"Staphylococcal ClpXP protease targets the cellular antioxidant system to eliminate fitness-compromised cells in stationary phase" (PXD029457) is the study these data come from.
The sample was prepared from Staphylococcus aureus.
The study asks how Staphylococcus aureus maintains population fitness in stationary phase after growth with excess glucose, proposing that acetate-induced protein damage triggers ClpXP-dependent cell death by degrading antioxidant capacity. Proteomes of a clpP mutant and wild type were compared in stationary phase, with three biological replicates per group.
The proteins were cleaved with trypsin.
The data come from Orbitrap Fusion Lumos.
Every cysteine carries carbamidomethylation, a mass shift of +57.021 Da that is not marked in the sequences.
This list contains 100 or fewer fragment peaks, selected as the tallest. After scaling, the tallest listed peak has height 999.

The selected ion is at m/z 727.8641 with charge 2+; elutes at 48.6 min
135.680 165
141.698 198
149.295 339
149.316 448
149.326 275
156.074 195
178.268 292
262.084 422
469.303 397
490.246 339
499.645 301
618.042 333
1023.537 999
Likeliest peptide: NM(+15.99)GIGYTVIVDEK (prob. 0.80)
Observed mass: 1453.714 Da
Assignments: [(490.246, "y4+"), (1023.537, "y9+"), (262.084, "b2+ +NM(+15.99)")]